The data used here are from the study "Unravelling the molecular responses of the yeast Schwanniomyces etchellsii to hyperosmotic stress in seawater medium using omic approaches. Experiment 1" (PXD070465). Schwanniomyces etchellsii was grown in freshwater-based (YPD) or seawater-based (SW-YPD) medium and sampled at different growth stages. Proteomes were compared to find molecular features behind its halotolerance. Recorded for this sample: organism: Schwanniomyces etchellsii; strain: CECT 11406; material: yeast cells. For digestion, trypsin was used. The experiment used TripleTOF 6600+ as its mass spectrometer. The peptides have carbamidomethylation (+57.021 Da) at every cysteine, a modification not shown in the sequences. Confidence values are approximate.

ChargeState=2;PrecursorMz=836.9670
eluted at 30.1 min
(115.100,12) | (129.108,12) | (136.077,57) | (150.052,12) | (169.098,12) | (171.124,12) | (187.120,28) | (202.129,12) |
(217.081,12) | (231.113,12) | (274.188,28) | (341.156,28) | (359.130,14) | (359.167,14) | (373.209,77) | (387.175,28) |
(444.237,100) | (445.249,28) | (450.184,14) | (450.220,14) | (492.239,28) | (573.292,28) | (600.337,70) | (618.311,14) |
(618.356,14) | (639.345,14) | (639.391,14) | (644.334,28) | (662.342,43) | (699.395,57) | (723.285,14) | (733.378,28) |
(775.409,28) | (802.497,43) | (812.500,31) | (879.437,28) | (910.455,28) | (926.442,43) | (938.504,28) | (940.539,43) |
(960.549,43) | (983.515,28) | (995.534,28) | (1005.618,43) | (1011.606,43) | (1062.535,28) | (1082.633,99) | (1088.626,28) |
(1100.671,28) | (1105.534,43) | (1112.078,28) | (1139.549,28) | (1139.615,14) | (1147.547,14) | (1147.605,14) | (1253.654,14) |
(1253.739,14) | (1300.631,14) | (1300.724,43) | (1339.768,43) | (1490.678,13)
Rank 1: GLYSGLAAQLVGVAPEK
Reliability: 0.99
Modifications: none | Formula: C76H125N19O23 | Calculated monoisotopic mass: 1671.9196 Da | Precursor mass error: -0.1 ppm | Cleavages seen: 9 of 16 | Precursor neutral mass: 1671.919 Da | Residues the ladder does not order: G1-Y3, S4-L6, G12-V13, P15-K17
Fragment annotation: 136.077: imm Y | 169.098: internal-AP | 373.209: y3+ | 444.237: y4+ | 573.292: b6-H2O+ | 600.337: y6+ | 618.356: y13-NH3++ | 644.334: b7-H2O+ | 662.342: b7+ | 699.395: y7+ | 733.378: b8+ | 812.500: y8+ | 940.539: y9+ | 1082.633: y11+ | 1300.724: b14+ | 1339.768: y14+